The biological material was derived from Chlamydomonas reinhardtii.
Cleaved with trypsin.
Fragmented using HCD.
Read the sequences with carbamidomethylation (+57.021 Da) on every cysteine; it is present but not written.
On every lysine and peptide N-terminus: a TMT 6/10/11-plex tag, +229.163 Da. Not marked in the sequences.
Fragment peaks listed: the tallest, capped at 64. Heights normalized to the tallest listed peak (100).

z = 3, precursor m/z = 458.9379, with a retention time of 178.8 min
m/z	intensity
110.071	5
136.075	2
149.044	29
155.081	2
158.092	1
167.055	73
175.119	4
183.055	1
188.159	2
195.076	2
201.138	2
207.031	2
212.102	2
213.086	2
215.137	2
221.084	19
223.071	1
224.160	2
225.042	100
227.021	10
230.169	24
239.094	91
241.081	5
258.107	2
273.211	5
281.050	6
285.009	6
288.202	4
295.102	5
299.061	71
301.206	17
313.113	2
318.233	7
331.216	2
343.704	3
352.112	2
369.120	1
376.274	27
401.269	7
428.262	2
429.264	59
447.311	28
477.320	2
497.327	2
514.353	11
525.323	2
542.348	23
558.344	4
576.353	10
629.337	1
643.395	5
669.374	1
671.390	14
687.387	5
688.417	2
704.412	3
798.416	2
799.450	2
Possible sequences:
  AQLEQEAK (0.99)
PTMs: only the fixed ones | Formula: C54[13C]8H105N13[15N]2O19 | Calculated monoisotopic mass: 1373.7920 Da | Precursor mass error: -0.1 ppm | Explained intensity: 34% | Cleavages seen: 7 of 7 | Source protein: Cilia- and flagella-associated protein 53 (CFAP53, A8IRJ7) | Taxon: Chlamydomonas reinhardtii | Observed mass: 1373.792 Da
Ion assignments:
| m/z | ion |
|---|---|
| 224.160 | y2^2+ |
| 230.169 | intact tag |
| 273.211 | a1 |
| 301.206 | b1 |
| 343.704 | y4-18^2+ |
| 376.274 | y1 |
| 401.269 | a2 |
| 429.264 | b2 |
| 447.311 | y2 |
| 514.353 | a3 |
| 525.323 | b3-17 |
| 542.348 | b3 |
| 558.344 | y3-18 |
| 576.353 | y3 |
| 643.395 | a4 |
| 671.390 | b4 |
| 687.387 | y4-17 |
| 704.412 | y4 |
| 799.450 | b5 |